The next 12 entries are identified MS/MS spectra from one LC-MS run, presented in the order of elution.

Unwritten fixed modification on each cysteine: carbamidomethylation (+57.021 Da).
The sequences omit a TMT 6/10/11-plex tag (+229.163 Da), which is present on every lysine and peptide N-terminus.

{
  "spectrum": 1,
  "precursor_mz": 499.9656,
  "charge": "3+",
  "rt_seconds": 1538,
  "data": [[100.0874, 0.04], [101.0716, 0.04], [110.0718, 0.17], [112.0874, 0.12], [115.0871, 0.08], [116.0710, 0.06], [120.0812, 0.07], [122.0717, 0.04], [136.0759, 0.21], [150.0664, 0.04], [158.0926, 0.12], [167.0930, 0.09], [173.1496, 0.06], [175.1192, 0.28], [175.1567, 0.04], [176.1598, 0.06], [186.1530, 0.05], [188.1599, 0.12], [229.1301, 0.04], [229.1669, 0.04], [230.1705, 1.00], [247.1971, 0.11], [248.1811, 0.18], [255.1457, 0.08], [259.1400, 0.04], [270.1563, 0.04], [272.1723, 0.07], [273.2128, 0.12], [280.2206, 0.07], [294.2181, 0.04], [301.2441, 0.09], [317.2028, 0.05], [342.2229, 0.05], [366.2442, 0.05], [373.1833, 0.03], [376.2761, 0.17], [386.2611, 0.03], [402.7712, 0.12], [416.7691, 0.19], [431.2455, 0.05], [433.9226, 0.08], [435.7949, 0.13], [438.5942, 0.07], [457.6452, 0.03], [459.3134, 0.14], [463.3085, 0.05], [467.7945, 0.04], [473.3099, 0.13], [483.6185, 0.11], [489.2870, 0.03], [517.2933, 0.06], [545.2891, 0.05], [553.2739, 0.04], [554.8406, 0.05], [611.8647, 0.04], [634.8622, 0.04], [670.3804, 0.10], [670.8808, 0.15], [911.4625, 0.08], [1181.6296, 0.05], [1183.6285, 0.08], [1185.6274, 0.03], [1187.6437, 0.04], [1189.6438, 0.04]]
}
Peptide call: KGSTIYNTR
Probability: 99%
Runners-up: none
Modifications: only the fixed ones; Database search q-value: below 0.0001
Ion assignments: Imm-R-NH3 (112.0874), Imm-Y (136.0759), y1-NH3 (158.0926), y1 (175.1192), intact tag (230.1705), y2-NH3 (259.1400), b1^2 (294.2181), b3^2 (366.2442), y3-NH3 (373.1833), b4^2 (416.7691), b5^2 (473.3099), y4 (553.2739), b6^2 (554.8406), b7^2 (611.8647), y8 (911.4625)

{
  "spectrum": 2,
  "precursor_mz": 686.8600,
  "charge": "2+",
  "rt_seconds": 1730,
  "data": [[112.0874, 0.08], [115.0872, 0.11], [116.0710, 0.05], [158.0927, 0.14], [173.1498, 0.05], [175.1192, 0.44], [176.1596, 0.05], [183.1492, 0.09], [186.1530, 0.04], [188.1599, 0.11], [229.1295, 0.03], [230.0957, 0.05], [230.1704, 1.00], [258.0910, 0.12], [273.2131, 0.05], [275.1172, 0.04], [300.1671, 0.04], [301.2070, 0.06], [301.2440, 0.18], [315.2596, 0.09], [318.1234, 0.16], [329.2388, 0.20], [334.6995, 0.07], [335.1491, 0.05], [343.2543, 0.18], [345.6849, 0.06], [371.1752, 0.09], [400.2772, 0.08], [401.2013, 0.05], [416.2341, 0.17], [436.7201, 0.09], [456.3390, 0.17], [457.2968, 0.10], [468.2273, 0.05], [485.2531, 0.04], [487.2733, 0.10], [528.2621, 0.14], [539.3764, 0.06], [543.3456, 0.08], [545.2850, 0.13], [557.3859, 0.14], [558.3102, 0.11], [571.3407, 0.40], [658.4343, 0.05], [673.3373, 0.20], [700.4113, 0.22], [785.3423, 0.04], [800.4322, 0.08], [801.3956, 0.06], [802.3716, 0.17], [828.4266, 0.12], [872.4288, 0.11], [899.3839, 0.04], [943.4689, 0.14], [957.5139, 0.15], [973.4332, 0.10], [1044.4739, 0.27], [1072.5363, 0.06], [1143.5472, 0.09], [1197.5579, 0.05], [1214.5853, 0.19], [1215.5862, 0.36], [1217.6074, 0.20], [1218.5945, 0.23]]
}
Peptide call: VAGNPCPICR
Probability: 99%
Runners-up: none
Modifications: only the fixed ones; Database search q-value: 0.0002
Ion assignments: Imm-R-NH3 (112.0874), y1-NH3 (158.0927), y1 (175.1192), intact tag (230.1704), a1 (301.2440), y2-NH3 (318.1234), b1 (329.2388), y2 (335.1491), int(CPI) (371.1752), b2 (400.2772), b3 (457.2968), int(PCPI) (468.2273), y4-NH3 (528.2621), a4 (543.3456), y4 (545.2850), b4 (571.3407), y6-NH3 (785.3423), a6 (800.4322), y6 (802.3716), b6 (828.4266), y7-NH3 (899.3839), y8 (973.4332), y9 (1044.4739)
Likely co-fragmented peptide: ADAADQAALAAR (2+, m/z 686.87): b2 (416.2341), b3 (487.2733), b4 (558.3102), b5 (673.3373), y7 (700.4113), b6 (801.3956), b7 (872.4288), b8 (943.4689), y10 (957.5139), y11 (1072.5363)

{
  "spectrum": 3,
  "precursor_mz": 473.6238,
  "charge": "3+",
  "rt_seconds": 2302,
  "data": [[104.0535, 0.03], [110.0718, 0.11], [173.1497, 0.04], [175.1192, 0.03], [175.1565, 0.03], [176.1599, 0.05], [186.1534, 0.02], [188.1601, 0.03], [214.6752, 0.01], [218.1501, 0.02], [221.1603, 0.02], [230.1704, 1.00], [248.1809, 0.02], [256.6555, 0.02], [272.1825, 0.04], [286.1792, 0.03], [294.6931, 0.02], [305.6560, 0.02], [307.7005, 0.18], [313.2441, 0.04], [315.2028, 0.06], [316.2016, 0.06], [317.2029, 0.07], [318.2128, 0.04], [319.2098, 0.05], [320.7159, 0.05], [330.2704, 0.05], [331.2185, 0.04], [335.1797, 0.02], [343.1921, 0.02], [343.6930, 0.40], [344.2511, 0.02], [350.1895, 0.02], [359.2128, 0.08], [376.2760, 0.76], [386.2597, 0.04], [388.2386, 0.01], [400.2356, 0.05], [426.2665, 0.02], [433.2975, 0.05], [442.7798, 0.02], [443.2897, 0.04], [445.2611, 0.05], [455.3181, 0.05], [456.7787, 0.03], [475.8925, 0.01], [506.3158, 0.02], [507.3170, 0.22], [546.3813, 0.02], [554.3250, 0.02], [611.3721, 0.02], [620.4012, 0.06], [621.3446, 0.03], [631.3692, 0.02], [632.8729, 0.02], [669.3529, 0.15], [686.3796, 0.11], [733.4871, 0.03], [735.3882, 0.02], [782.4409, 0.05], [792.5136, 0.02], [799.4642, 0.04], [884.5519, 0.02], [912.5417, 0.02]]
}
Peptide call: RGQDLIMK
Probability: 99%
Runners-up: none
Modifications: only the fixed ones; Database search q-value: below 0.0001
Ion assignments: Imm-M (104.0535), intact tag (230.1704), b3^2 (286.1792), b4-NH3^2 (335.1797), b4^2 (343.6930), y1 (376.2760), b5^2 (400.2356), b2-NH3 (426.2665), b2 (443.2897), b6^2 (456.7787), y2 (507.3170), b3-NH3 (554.3250), y3 (620.4012), b4-NH3 (669.3529), b4 (686.3796), y4 (733.4871), b5-NH3 (782.4409), b5 (799.4642), a6 (884.5519), b6 (912.5417)

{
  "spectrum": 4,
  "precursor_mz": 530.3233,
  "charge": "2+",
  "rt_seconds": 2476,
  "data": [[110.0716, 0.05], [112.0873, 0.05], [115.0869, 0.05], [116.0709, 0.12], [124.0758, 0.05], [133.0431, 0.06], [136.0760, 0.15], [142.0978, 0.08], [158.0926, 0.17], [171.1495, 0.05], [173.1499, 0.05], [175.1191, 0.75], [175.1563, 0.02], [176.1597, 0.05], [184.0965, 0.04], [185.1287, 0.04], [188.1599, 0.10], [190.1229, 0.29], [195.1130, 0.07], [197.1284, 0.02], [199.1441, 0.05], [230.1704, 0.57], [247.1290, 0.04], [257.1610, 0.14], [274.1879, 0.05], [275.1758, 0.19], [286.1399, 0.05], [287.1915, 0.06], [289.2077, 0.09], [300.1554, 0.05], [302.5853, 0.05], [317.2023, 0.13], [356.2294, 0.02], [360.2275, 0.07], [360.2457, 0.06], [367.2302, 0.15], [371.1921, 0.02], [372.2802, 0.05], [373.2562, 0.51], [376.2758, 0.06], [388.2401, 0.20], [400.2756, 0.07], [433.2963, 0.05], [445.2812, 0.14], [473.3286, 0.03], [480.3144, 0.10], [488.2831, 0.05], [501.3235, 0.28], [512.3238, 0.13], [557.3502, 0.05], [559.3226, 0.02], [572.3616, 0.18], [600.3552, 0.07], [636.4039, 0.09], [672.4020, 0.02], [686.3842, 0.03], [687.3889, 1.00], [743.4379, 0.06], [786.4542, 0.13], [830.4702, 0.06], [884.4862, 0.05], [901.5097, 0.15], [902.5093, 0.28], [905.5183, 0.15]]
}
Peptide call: SALADVVR
Probability: 99%
Runners-up: none
Modifications: only the fixed ones; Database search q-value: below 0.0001
Ion assignments: Imm-R-NH3 (112.0873), y1-NH3 (158.0926), int(VV-CO) (171.1495), y1 (175.1191), int(AL) (185.1287), int(VV) (199.1441), intact tag (230.1704), y2-NH3 (257.1610), y2 (274.1879), int(ADV) (286.1399), a1 (289.2077), int(LAD) (300.1554), b1 (317.2023), y3-NH3 (356.2294), a2 (360.2457), int(ALAD) (371.1921), y3 (373.2562), b2 (388.2401), a3 (473.3286), y4 (488.2831), b3 (501.3235), y5 (559.3226), b4 (572.3616), y6 (672.4020), b5 (687.3889), y7 (743.4379), b6 (786.4542)

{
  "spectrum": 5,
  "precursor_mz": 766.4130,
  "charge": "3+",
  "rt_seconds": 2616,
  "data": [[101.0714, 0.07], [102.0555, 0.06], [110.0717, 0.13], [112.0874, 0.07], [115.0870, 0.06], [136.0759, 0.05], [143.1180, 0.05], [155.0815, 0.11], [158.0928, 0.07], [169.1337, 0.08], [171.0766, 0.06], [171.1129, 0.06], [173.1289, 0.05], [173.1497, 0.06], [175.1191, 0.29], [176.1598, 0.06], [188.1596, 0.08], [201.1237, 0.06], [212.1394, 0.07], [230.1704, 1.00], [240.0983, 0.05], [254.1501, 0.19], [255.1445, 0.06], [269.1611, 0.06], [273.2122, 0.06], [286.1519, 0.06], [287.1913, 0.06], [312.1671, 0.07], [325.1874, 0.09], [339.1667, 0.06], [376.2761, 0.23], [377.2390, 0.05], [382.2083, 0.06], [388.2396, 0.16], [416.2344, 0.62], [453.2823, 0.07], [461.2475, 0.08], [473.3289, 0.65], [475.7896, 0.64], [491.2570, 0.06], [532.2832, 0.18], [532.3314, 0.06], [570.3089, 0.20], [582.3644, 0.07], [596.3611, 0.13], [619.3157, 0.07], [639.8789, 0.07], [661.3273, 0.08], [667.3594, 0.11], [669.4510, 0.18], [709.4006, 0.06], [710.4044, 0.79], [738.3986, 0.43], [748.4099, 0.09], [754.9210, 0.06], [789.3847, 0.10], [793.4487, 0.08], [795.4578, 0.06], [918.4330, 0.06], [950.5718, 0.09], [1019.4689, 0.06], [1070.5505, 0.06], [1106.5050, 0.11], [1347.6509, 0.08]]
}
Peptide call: FKTDLQSTEQEAGGTAR
Probability: 99%
Runners-up: none
Modifications: only the fixed ones; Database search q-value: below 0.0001
Ion assignments: Imm-Q (101.0714), Imm-E (102.0555), Imm-R-NH3 (112.0874), y1-NH3 (158.0928), y1 (175.1191), intact tag (230.1704), b1 (377.2390), y5 (461.2475), b4^2 (475.7896), y6 (532.2832), b5^2 (532.3314), b6^2 (596.3611), b7^2 (639.8789), y7 (661.3273), b9^2 (754.9210), y8 (789.3847), y9 (918.4330), b4 (950.5718), y10 (1019.4689), y11 (1106.5050), y13 (1347.6509)

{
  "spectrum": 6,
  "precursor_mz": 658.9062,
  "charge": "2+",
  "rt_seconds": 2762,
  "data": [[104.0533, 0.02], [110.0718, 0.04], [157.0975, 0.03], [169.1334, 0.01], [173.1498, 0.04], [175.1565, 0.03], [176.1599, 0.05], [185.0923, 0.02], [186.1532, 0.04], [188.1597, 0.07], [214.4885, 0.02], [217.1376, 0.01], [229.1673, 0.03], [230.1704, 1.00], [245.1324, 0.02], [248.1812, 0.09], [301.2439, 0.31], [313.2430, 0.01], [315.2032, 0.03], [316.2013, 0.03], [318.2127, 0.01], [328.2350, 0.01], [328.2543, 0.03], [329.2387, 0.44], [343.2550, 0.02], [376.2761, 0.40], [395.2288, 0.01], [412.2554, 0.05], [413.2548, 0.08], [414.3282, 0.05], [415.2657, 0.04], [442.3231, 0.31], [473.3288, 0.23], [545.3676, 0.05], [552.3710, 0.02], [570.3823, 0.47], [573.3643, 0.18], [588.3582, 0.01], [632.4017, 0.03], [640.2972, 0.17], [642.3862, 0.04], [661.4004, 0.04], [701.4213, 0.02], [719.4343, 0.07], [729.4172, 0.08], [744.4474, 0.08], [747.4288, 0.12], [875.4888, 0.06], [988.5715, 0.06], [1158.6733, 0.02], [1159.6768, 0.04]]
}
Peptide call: VLMSSPPK
Probability: 99%
Runners-up: none
Modifications: only the fixed ones; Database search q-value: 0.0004
Ion assignments: Imm-M (104.0533), int(SP-CO) (157.0975), int(SP) (185.0923), int(LM-CO) (217.1376), intact tag (230.1704), int(LM) (245.1324), a1 (301.2439), b1 (329.2387), y1 (376.2761), a2 (414.3282), b2 (442.3231), y2 (473.3288), a3 (545.3676), y3-H2O (552.3710), y3 (570.3823), b3 (573.3643), b4-H2O (642.3862), a5 (719.4343), b5-H2O (729.4172), y5 (744.4474), b5 (747.4288), y6 (875.4888), y7 (988.5715)

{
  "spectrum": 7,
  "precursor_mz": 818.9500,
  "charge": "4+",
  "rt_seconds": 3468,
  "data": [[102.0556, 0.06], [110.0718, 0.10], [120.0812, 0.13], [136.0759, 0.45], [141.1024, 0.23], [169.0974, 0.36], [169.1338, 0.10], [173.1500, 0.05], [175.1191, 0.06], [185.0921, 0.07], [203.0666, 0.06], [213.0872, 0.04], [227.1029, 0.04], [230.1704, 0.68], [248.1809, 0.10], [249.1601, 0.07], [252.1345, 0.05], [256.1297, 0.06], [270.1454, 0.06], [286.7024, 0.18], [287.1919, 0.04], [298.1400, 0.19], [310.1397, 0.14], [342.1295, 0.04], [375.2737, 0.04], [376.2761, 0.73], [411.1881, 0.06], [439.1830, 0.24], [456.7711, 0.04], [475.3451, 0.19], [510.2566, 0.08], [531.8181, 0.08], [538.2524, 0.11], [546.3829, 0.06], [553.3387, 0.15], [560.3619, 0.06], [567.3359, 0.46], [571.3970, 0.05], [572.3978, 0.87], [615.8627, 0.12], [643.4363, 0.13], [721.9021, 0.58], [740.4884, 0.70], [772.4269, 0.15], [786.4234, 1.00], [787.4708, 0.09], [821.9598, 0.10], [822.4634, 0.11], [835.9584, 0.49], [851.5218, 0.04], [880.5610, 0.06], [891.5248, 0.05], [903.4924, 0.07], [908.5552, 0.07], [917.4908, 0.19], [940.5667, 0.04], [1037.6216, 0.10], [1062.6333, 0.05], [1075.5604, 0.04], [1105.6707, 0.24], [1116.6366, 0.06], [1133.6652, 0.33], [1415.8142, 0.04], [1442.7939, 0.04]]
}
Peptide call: GPARPSLPGAPPDEVYLSDSPAEPAPVK
Probability: 99%
Runners-up: none
Modifications: only the fixed ones; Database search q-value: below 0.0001
Ion assignments: Imm-E (102.0556), Imm-Y (136.0759), int(PA-CO) (141.1024), int(PA) (169.0974), int(PS) (185.0921), int(SD) (203.0666), int(PD) (213.0872), int(EP) (227.1029), intact tag (230.1704), int(SPA) (256.1297), y3^2 (286.7024), b1 (287.1919), int(PAE) (298.1400), int(PPD) (310.1397), int(PDE) (342.1295), y1 (376.2761), int(PPDE) (439.1830), y2 (475.3451), b9^2 (531.8181), int(PPDEV) (538.2524), b10^2 (567.3359), y3 (572.3978), b11^2 (615.8627), y4 (643.4363), b13^2 (721.9021), y5 (740.4884), b14^2 (786.4234), b15^2 (835.9584), y6-H2O (851.5218), a7 (880.5610), b7-NH3 (891.5248), b7 (908.5552), b16^2 (917.4908), y7 (940.5667), y8 (1037.6216), b9 (1062.6333), a10 (1105.6707), b10-NH3 (1116.6366), b10 (1133.6652), b13 (1442.7939)

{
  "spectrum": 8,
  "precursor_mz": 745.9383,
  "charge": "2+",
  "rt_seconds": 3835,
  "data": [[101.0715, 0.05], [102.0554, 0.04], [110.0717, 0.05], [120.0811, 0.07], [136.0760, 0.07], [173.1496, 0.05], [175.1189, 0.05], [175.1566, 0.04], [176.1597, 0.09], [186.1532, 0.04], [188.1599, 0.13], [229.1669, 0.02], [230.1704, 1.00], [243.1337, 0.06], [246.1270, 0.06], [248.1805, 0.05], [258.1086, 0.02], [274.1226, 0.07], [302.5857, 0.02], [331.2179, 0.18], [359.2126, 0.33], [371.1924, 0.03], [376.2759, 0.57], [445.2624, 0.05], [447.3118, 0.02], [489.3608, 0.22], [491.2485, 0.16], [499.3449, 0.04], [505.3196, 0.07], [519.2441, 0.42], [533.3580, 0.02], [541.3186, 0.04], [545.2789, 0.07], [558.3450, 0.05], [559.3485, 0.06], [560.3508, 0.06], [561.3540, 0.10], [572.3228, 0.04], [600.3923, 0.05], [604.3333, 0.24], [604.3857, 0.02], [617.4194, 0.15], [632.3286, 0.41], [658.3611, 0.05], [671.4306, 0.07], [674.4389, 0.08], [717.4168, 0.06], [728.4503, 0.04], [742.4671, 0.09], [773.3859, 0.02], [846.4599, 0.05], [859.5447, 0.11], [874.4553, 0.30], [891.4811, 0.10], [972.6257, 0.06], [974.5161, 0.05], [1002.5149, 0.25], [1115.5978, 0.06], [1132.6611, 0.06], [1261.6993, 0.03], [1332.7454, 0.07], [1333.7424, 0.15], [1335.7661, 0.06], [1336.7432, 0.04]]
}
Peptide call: ECLLEQIK
Probability: 99%
Runners-up: none
Modifications: only the fixed ones; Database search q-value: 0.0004
Ion assignments: Imm-Q (101.0715), Imm-E (102.0554), intact tag (230.1704), int(LE) (243.1337), int(CL-CO) (246.1270), int(EQ) (258.1086), int(CL) (274.1226), a1 (331.2179), b1 (359.2126), int(LEQ) (371.1924), y1 (376.2759), y2 (489.3608), a2 (491.2485), b2 (519.2441), y3-NH3 (600.3923), a3 (604.3333), y3 (617.4194), b3 (632.3286), y4-H2O (728.4503), a5 (846.4599), y5 (859.5447), b5 (874.4553), y6 (972.6257), a6 (974.5161), b6 (1002.5149), b7 (1115.5978), y7 (1132.6611)

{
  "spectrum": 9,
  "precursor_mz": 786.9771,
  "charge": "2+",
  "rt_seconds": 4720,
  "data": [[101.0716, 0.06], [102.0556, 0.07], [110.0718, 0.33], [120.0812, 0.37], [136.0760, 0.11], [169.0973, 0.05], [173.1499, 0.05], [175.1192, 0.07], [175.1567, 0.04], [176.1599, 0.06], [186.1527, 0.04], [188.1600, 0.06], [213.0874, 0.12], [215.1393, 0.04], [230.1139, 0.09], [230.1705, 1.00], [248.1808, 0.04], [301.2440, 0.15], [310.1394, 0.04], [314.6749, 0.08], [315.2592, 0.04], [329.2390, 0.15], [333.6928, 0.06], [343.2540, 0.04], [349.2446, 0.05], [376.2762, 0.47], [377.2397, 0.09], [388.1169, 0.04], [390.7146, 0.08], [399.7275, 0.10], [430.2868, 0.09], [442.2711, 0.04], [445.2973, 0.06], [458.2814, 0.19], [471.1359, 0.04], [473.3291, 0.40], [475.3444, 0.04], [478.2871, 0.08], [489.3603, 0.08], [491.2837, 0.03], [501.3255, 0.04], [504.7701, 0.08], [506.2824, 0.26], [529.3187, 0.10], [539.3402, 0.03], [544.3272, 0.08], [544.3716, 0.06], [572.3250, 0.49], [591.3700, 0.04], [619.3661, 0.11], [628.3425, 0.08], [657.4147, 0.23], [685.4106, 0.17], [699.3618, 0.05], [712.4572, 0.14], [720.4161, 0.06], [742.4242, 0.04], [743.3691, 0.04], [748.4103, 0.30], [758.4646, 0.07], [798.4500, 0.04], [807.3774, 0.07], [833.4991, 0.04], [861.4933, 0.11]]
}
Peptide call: FEIELPAAPK
Probability: 99%
Runners-up: none
Modifications: only the fixed ones; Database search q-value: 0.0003
Ion assignments: Imm-E (102.0556), Imm-F (120.0812), intact tag (230.1705), a1 (349.2446), y1 (376.2762), b1 (377.2397), y2 (473.3291), a2 (478.2871), b2 (506.2824), y3 (544.3716), a3 (591.3700), b3 (619.3661), y5 (712.4572), a4 (720.4161), b4 (748.4103), a5 (833.4991), b5 (861.4933)

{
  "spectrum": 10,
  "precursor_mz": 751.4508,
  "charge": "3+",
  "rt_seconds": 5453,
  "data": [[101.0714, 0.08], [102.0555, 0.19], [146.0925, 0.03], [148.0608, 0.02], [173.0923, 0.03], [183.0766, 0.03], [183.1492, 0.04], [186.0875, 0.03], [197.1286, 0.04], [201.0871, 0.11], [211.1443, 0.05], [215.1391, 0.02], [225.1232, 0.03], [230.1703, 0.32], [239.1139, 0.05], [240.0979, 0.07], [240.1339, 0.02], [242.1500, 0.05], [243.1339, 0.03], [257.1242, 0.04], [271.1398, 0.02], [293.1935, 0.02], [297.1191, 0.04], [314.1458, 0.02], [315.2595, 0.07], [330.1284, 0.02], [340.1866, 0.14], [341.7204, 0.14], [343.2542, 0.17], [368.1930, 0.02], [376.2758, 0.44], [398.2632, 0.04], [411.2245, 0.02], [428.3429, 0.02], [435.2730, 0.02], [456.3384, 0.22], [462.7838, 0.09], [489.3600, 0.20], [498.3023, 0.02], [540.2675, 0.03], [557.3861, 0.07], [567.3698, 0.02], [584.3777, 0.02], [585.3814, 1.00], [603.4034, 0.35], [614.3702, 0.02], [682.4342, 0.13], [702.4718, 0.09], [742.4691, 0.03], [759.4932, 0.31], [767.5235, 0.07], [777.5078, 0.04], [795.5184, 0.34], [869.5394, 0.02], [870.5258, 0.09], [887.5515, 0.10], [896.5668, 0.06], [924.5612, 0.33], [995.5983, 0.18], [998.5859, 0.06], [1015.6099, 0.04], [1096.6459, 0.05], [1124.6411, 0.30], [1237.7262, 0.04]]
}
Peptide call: LLEPLEAEIQQGVNLK
Probability: 99%
Runners-up: none
Modifications: only the fixed ones; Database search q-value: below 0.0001
Ion assignments: Imm-Q (101.0714), Imm-E (102.0555), int(EA-CO) (173.0923), int(EA-H2O) (183.0766), int(PL-CO) (183.1492), int(QG) (186.0875), int(EA) (201.0871), int(PL) (211.1443), int(LE-CO) (215.1391), int(LE-H2O) (225.1232), intact tag (230.1703), int(IQ) (242.1500), int(LE) (243.1339), int(QQ) (257.1242), int(GVN) (271.1398), int(QQG) (314.1458), a1 (315.2595), int(EAE) (330.1284), int(LEP) (340.1866), b1 (343.2542), y1 (376.2758), int(PLEA) (411.2245), a2 (428.3429), b2 (456.3384), y2 (489.3600), int(PLEAE) (540.2675), a3 (557.3861), b3-H2O (567.3698), b3 (585.3814), y3 (603.4034), b4 (682.4342), y4 (702.4718), y5-NH3 (742.4691), y5 (759.4932), a5 (767.5235), b5-H2O (777.5078), b5 (795.5184), y6-NH3 (870.5258), y6 (887.5515), a6 (896.5668), b6 (924.5612), b7 (995.5983), y7-NH3 (998.5859), y7 (1015.6099), a8 (1096.6459), b8 (1124.6411), b9 (1237.7262)

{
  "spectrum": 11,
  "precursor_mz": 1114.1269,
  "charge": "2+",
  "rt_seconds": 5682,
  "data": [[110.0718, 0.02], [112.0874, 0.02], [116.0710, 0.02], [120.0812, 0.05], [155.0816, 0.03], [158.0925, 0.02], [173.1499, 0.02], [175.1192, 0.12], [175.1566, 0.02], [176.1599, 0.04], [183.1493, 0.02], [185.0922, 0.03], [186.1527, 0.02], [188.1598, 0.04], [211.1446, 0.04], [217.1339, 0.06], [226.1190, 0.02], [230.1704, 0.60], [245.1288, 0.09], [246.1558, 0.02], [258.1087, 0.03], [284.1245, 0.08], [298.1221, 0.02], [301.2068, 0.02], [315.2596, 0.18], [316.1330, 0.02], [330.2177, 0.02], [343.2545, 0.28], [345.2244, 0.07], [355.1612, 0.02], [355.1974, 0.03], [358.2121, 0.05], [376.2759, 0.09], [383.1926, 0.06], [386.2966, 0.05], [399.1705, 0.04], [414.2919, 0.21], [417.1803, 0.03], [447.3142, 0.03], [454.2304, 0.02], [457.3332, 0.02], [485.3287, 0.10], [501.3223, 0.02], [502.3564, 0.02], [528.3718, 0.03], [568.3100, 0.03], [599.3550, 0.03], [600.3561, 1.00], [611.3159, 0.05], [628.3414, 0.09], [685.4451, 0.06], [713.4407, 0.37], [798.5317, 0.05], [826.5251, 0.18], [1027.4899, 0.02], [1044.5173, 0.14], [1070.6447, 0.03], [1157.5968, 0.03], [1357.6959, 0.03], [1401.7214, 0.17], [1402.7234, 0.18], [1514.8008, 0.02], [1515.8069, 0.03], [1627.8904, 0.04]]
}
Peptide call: LAADLLPFIPSMTPGEVAR
Probability: 99%
Runners-up: none
Modifications: only the fixed ones; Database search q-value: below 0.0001
Ion assignments: Imm-R-NH3 (112.0874), Imm-F (120.0812), int(PG) (155.0816), y1-NH3 (158.0925), y1 (175.1192), int(LP-CO) (183.1493), int(PS) (185.0922), int(LP) (211.1446), int(PF-CO) (217.1339), intact tag (230.1704), int(PF) (245.1288), y2 (246.1558), int(AAD) (258.1087), int(PGE) (284.1245), int(PSM-H2O) (298.1221), a1 (315.2596), int(PSM) (316.1330), b1 (343.2545), y3 (345.2244), int(LPF) (358.2121), int(PGEV) (383.1926), a2 (386.2966), b2 (414.2919), int(PSMT) (417.1803), int(PGEVA) (454.2304), a3 (457.3332), b3 (485.3287), b4 (600.3561), y6-NH3 (611.3159), y6 (628.3414), a5 (685.4451), b5 (713.4407), a6 (798.5317), b6 (826.5251), y10-NH3 (1027.4899), y10 (1044.5173), b8 (1070.6447), y11 (1157.5968), y13 (1401.7214), y13 13C (1402.7234), y14 (1514.8008), y14 13C (1515.8069), y15 (1627.8904)

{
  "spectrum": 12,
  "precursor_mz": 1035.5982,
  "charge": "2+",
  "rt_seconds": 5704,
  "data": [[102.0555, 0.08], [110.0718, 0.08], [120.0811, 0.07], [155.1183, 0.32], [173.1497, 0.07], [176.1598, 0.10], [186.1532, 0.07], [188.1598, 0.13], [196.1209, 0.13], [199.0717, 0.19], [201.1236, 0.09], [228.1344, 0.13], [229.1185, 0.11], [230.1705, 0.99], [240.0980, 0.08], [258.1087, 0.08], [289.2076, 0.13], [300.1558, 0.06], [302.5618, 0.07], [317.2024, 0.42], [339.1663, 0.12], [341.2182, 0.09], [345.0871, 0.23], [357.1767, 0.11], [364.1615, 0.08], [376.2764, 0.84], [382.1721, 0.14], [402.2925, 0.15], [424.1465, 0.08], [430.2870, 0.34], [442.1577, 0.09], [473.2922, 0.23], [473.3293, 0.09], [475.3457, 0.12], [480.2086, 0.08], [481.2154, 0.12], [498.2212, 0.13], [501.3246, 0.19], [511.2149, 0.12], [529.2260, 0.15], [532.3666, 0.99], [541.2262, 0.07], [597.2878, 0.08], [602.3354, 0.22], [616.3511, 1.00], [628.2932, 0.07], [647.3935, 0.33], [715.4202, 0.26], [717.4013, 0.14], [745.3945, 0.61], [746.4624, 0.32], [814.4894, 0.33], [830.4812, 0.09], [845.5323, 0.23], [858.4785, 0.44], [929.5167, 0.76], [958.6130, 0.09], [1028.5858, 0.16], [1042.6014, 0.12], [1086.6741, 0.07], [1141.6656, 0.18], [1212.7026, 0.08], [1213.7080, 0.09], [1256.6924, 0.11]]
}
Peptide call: EQITLDVLVEMGHK
Probability: 85%
Runners-up: none
Modifications: only the fixed ones; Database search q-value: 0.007
Ion assignments: Imm-E (102.0555), Imm-H (110.0718), intact tag (230.1705), y1 (376.2764), b5 (814.4894), b6 (929.5167), b7 (1028.5858), y7 (1042.6014), b8 (1141.6656), y9 (1256.6924)

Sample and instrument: organism=Mus musculus. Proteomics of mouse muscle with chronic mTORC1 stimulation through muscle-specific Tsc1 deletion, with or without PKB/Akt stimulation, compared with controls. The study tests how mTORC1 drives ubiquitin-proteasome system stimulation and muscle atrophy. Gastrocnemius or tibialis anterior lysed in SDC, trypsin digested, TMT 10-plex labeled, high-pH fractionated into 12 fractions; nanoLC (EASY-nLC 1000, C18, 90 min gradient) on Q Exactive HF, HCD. Sample conditions: material: skeletal muscle. The proteins had been digested by trypsin. Acquired on Q Exactive HF.